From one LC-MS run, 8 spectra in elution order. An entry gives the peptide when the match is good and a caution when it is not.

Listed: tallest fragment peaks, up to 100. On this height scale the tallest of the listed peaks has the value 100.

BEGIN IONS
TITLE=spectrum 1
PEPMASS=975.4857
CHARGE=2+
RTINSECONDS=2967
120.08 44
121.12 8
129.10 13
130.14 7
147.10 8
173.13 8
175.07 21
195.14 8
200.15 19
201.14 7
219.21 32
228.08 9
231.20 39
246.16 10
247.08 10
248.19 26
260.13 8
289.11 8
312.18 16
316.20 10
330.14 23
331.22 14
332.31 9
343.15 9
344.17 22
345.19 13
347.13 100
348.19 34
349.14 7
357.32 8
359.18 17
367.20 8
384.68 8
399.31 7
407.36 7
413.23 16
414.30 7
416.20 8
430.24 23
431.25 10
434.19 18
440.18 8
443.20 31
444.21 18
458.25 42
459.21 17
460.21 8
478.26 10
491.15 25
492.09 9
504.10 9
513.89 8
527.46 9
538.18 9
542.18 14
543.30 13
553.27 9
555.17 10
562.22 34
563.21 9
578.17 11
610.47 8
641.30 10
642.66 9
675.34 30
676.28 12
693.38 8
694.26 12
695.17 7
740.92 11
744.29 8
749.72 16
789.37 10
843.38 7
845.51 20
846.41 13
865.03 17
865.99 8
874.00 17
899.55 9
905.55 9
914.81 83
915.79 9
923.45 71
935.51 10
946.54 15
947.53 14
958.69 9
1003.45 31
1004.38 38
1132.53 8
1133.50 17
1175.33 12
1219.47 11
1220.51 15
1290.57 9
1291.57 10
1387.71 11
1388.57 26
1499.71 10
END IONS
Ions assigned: y1 +R (175.07), y4 +GAM (434.19), y5 +G (491.15), y6 +A (562.22), y7 +I (675.34), y9 +GI (845.51), y10 +T (946.54), y11 +G (1003.45), y12 +E (1132.53), y13 +S (1219.47), y13++ (610.47), y14 +A (1290.57), y15 +P (1387.71), y15++ (694.26), b2 +VF (247.08), b4 +M[+57.0215]Q (563.21), b9 (1004.38), b13 (1388.57), y2-NH3 (289.11), y3-H2O (359.18), y4-H2O (416.20), y17-H2O++ (843.38), b15-NH3 (1499.71), a2 (219.21), a3 (407.36), F immonium (120.08), y5 13C (492.09), y7 13C (676.28), y9 13C (846.41)
Potential peptides:
1. VFM[+57.0215]QPASEGTGIIAGGAMR (confidence 70%)
2. something else (confidence 30%)

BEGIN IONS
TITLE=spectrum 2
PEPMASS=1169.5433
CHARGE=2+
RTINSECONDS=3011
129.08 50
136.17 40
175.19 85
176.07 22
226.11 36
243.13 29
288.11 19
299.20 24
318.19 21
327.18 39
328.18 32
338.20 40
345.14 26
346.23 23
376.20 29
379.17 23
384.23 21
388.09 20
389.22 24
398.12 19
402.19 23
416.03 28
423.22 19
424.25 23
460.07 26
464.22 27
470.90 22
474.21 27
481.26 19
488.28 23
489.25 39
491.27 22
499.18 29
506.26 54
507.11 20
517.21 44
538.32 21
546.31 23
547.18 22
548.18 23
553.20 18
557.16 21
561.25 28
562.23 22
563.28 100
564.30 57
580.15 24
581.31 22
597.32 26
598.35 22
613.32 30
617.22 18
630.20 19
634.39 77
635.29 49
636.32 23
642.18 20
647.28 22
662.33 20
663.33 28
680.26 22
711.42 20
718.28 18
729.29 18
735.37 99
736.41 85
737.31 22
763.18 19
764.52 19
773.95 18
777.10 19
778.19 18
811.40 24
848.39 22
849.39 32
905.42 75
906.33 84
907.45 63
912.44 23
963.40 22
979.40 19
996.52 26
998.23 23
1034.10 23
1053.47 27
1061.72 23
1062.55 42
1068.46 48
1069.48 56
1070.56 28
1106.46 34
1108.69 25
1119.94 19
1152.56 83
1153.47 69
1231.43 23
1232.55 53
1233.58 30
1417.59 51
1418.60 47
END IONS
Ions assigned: y1 +R (175.19), y2 +Y (338.20), y4 +PA (506.26), y5 +G (563.28), y6 +A (634.39), y7 +T (735.37), y8 +I (848.39), y9 +G (905.42), y10 +Y (1068.46), y20++ (1061.72), b4 (345.14), b5 +G (402.19), b6 +D (517.21), b7 +Y (680.26), b10 +NKG (979.40), y4-H2O (488.28), b4-H2O (327.18), b5-H2O (384.23), b6-H2O (499.18), y4-NH3 or a6 (489.25), Y immonium (136.17), y4 13C (507.11)
Potential peptides:
1. TN[+0.9840]GAGDYNKGQYYGITAGPAYR (confidence 95%)

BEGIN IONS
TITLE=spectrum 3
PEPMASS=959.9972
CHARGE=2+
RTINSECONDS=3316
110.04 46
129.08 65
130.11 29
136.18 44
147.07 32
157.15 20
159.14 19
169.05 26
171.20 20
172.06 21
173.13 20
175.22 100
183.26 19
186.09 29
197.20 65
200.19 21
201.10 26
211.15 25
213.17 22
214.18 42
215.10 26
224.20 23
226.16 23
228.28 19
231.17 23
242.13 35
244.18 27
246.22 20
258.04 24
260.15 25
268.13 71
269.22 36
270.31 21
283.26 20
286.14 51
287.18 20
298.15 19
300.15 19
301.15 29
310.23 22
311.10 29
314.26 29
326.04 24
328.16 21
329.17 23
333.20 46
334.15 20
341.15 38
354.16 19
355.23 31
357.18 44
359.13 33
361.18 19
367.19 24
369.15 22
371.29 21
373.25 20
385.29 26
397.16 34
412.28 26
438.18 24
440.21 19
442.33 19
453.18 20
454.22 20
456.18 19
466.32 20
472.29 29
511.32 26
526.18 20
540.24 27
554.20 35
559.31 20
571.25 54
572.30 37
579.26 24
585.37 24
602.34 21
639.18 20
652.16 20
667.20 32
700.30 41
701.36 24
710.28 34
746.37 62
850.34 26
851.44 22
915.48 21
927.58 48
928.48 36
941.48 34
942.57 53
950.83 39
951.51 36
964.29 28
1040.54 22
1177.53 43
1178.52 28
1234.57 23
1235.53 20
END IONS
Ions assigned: y1 +R (175.22), y3 +GE (361.18), y6 +EPL (700.30), y8 +QV (927.58), y9 +I (1040.54), y10 +H (1177.53), y11 +G (1234.57), b2 +NG (172.06), b3 +N (286.14), b4 +V (385.29), b5 +G (442.33), y1-H2O (157.15), b3-H2O (268.13), b4-H2O (367.19), a3 (258.04), b6 or y5 (571.25), precursor-H2O++ (950.83), H immonium (110.04), y6 13C (701.36), y8 13C (928.48), y10 13C (1178.52), y11 13C (1235.53)
Potential peptides:
1. NGNVGEIGHIQVEPLGER isolated at M+1 (confidence 99%)

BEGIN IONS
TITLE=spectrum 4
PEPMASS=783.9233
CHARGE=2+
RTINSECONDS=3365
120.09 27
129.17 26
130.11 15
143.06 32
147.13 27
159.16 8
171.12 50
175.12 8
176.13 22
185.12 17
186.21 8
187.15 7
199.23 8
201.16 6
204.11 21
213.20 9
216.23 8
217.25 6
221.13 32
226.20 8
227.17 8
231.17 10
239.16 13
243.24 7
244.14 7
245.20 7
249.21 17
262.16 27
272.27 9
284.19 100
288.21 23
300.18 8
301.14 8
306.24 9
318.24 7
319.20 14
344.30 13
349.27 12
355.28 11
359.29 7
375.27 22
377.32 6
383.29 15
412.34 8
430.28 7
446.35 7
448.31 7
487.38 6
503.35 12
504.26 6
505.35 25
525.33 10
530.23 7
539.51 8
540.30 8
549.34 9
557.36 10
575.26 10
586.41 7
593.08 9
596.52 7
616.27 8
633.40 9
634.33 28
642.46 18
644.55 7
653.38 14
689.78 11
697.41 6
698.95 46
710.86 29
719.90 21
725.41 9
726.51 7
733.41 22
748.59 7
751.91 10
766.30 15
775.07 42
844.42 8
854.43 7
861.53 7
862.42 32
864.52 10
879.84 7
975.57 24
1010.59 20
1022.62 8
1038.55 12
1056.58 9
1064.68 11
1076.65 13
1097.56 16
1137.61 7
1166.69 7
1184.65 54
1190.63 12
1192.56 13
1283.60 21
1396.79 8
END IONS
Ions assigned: y1 +K (147.13), y2 +D (262.16), y3 +L (375.27), y4 +K (503.35), y6 +AE[+21.9819] (725.41), y7 +E (854.43), y9 +GV (1010.59), y10 +S (1097.56), y10++ (549.34), y11 +S (1184.65), y11++ (593.08), y12 +V (1283.60), y12++ (642.46), y13 +L (1396.79), y13++ (698.95), y14++ +V (748.59), b2 +AV (171.12), b3 +L (284.19), b4 +V (383.29), b6 +SS (557.36), b11 (1064.68), b12 +K (1192.56), b13++ +L (653.38), y1-H2O (129.17), y2-NH3 (245.20), y11-H2O (1166.69), a2 (143.06), a4 (355.28), a7 (586.41), precursor-H2O++ (775.07)
Potential peptides:
1. AVLVSSGVEAEKLDK + a sodium ion in place of a proton (+21.982 Da) (site open) (confidence 90%)

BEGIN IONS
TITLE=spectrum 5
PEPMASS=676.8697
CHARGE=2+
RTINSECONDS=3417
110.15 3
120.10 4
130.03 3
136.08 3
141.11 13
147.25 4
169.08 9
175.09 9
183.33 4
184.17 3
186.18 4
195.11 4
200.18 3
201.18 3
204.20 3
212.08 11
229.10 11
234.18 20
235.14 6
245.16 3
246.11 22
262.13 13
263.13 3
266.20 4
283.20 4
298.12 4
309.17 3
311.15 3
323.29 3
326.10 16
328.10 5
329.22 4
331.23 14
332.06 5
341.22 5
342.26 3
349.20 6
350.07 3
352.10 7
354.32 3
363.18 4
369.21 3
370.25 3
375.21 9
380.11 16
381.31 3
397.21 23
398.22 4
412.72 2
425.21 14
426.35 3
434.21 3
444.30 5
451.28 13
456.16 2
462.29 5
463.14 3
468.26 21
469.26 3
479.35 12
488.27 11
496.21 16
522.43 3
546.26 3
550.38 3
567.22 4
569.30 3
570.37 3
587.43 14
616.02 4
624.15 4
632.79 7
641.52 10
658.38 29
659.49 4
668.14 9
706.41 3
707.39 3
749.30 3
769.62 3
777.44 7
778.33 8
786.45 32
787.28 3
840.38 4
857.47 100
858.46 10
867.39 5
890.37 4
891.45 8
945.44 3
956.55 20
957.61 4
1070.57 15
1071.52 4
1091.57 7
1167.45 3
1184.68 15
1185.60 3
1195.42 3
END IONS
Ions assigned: y1 +R (175.09), y2 +A (246.11), y3 +E (375.21), y4 +I (488.27), y5 +V (587.43), y6 +A (658.38), y7 +Q (786.45), y8 +A (857.47), y9 +V (956.55), y10 +N (1070.57), y11 +N (1184.68), y12++ +P (641.52), b2 +AP (169.08), b3 +N (283.20), b4 +N (397.21), b5 +V (496.21), b6 +A (567.22), y2-NH3 (229.10), y5-H2O (569.30), y5-NH3 (570.37), b3-NH3 (266.20), b4-NH3 (380.11), b8-NH3 (749.30), a2 (141.11), a4 (369.21), a5 (468.26), precursor-H2O++ (668.14), b4 13C (398.22), y6 13C (659.49), y7 13C (787.28), y8 13C (858.46), y9 13C (957.61), y10 13C (1071.52), y11 13C (1185.60)
Potential peptides:
1. APNNVAQAVIEAR (confidence 99%)

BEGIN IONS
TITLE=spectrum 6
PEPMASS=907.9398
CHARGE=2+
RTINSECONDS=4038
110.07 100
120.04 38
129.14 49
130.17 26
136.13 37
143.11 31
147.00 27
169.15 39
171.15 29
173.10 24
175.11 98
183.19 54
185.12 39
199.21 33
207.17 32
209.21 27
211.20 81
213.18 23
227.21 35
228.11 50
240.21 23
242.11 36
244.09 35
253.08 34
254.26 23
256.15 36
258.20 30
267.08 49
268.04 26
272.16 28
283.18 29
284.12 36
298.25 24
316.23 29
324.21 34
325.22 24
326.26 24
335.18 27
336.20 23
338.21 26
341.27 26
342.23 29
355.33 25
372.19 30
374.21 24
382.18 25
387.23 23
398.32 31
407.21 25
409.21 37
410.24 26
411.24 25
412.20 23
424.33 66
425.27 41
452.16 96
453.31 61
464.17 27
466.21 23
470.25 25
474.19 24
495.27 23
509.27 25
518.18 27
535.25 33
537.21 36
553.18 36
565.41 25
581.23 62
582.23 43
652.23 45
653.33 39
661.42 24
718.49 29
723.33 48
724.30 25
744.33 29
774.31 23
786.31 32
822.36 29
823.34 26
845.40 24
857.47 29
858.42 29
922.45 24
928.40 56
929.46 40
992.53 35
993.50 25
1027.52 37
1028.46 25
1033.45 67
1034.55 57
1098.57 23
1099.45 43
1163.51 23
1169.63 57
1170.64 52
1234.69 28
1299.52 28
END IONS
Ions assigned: y1 +R (175.11), y8 (922.45), y9 +A (993.50), y11 +AV (1163.51), y12 +A (1234.69), y15++ +AHE (786.31), b2 +GD (173.10), b3 +A (244.09), b5 +AH (452.16), b6 +E (581.23), b7 +A (652.23), b8 +A (723.33), b9 +V (822.36), H immonium (110.07), b8 13C (724.30)
Potential peptides:
1. GDAAHEAAVAAN[+0.9840]VAM[+15.9949]LMR (confidence 25%)
2. GDAAHEAAVAANVAM[+15.9949]LMR isolated at M+1 (confidence 10%)
3. something else (confidence 65%)
The extra dalton could be deamidation or an isotope peak.

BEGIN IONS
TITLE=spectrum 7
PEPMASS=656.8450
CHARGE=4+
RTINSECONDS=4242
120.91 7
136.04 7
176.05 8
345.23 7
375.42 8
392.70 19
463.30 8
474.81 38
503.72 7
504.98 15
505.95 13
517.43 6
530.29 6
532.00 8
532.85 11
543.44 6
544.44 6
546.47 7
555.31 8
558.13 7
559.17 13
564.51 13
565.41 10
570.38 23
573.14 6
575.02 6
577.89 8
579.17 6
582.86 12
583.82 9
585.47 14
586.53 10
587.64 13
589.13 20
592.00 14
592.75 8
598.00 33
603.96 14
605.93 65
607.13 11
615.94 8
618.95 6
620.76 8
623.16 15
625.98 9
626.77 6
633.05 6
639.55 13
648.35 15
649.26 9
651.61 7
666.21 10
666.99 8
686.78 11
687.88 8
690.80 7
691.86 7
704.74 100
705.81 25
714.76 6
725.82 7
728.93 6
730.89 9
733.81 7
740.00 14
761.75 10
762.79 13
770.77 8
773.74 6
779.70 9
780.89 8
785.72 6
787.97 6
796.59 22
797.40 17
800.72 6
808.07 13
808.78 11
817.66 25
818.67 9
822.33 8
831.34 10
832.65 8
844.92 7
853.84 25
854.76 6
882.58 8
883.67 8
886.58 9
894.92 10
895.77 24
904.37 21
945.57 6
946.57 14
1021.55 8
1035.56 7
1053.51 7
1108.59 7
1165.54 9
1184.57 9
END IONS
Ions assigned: y6 (704.74), y7 +I (817.66), y12++ (690.80), y22++ (1184.57), b10 (1035.56), b13++ +HAS (666.21), b15++ +FN (796.59), b16++ +N (853.84), b9-H2O or b17++ (904.37), y6 13C (705.81), y7 13C (818.67)
Potential peptides:
1. KQVSDGVAHIHASFNNTIVTITDR isolated at M+1 (confidence 20%)
2. KQ[+0.9840]VSDGVAHIHASFNNTIVTITDR (confidence 20%)
3. KQVSDGVAHIHASFNN[+0.9840]TIVTITDR (confidence 15%)
4. KQVSDGVAHIHASFN[+0.9840]NTIVTITDR (confidence 10%)
5. something else (confidence 35%)

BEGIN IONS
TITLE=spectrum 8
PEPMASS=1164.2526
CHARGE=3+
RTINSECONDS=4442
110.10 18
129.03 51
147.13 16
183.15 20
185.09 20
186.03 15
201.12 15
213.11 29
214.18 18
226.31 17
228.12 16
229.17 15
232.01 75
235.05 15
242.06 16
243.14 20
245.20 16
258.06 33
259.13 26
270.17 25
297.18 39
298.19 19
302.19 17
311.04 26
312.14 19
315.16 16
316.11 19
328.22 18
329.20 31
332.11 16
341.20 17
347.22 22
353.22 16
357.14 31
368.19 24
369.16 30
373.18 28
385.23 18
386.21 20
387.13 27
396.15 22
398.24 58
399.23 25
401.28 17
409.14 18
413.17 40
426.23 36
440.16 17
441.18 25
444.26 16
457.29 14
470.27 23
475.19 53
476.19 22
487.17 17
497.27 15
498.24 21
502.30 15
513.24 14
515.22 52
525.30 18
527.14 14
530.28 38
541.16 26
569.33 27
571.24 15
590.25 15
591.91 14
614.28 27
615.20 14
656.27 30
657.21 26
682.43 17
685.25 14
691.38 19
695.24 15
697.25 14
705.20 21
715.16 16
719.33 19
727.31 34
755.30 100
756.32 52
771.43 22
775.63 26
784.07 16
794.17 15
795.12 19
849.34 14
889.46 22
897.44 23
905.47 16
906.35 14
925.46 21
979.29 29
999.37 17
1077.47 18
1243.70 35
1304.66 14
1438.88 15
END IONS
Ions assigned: y2 +GR (232.01), y3 +D (347.22), y4 +K (475.19), y5 +D (590.25), y6 +T (691.38), y8 +TI (905.47), y10 +TA (1077.47), y12 +KV (1304.66), y18++ (979.29), y23++ (1243.70), y27++ (1438.88), b2 +GA (129.03), b3 +E (258.06), b4 +E (387.13), b6 +GA (515.22), b7 +V (614.28), b4-H2O (369.16), b8-H2O (697.25), a6 (487.17), y4 13C (476.19), b7 13C (615.20)
Potential peptides:
1. GAEEGAVTSTTPFGVELQQPADKVTATITDKDGR isolated at M+1 (confidence 99%)

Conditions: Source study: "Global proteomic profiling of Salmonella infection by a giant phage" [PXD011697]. The sample originates from Salmonella phage SPN3US. Sample details: material: cells; medium: M9CA medium with glucose. The enzyme used for digestion was trypsin. The data come from Orbitrap Fusion Lumos. Fragments were measured at unit resolution, so match them within 0.5 m/z.